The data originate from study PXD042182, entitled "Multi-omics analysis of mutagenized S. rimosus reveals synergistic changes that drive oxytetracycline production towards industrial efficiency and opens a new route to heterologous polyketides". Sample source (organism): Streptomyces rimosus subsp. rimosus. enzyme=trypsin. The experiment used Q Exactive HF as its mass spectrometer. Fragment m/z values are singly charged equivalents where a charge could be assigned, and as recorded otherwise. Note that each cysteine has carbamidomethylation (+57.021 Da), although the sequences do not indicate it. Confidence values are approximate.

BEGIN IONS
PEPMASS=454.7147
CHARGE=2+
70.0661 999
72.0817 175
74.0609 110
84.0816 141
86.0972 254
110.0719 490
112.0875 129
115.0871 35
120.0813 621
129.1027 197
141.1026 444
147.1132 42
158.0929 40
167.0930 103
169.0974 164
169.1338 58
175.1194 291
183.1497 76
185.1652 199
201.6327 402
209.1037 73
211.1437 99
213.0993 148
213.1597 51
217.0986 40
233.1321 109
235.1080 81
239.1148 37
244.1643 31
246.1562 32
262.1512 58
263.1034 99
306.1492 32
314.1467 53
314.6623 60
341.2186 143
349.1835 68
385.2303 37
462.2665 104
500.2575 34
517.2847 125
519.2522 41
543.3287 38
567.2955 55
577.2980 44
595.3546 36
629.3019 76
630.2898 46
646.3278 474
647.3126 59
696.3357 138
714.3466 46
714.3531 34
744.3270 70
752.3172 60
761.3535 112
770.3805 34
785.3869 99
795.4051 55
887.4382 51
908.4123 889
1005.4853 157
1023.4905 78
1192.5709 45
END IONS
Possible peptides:
  FDEDARR	highly likely, 95%
Modified residues: none
Calculated mass: 907.4148 Da
Intensity explained: 24%
Bond coverage: 4 of 6
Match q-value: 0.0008
Source protein: Chaperonin GroEL (groL2, A0ABY3Z609)
Position in protein: 7-13
Species: Streptomyces rimosus
Marked peaks: 175.1194 y1, 517.2847 y4, 646.3278 y5, 761.3535 y6, 263.1034 b2, 158.0929 y1-NH3, 385.2303 y3-NH3, 500.2575 y4-NH3, 629.3019 y5-NH3, 314.6623 y5-H2O 2+, 744.3270 y6-NH3, 235.1080 a2, 112.0875 imm(R-NH3), 120.0813 imm(F)